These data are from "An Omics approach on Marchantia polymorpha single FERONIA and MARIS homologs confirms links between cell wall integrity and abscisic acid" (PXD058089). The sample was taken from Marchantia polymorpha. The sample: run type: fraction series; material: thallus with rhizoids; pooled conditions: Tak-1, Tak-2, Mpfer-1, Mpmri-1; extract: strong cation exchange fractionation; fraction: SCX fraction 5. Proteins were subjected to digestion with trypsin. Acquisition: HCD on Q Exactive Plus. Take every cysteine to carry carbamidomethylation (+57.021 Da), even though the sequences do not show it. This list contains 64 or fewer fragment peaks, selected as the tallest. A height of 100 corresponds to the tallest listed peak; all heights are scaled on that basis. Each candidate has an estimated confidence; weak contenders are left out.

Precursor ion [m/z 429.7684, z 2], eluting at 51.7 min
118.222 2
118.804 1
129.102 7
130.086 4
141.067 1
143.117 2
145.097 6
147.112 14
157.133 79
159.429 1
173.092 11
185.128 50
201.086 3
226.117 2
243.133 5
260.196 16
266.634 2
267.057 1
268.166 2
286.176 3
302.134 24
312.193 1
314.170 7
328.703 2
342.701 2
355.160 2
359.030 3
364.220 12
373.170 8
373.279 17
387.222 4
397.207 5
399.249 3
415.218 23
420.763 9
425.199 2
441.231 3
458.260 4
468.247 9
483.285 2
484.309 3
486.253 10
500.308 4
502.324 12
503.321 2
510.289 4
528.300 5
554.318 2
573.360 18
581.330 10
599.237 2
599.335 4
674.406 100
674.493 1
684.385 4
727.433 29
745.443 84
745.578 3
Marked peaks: 147.112 [y(1) +K] | 260.196 [y(2) +L] | 373.279 [y(3) +L] | 502.324 [y(4) +E] | 573.360 [y(5) +A] | 674.406 [y(6) +T] | 745.443 [y(7) +A] | 185.128 [b(2) +IA] | 286.176 [b(3) +T] | 486.253 [b(5) +AE] | 599.335 [b(6) +L] | 129.102 [y(1)-H2O] | 130.086 [y(1)-NH3] | 484.309 [y(4)-H2O] | 328.703 [y(6)-H2O++] | 727.433 [y(7)-H2O] | 364.220 [y(7)-H2O++] | 268.166 [b(3)-H2O] | 468.247 [b(5)-H2O] | 581.330 [b(6)-H2O] | 157.133 [a(2)] | 458.260 [a(5)] | 420.763 [parent-H2O++] | 145.097 [internal-AT-CO] | 173.092 [internal-AT] | 201.086 [internal-AE] | 243.133 [internal-EL] | 302.134 [internal-TAE] | 314.170 [internal-AEL] | 373.170 [internal-ATAE] | 415.218 [internal-TAEL]
First choice: IATAELLK
Probability correct: 99%
Mods: none; Calculated monoisotopic mass: 857.5222 Da; Precursor mass error: +0.0 ppm; Share of listed intensity explained: 89%; Bonds covered: 7 of 7; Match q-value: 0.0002; Protein: Large ribosomal subunit protein bL9c (AXG93_620s1260, A0A176VQT9); Residues whose order the peaks leave open: none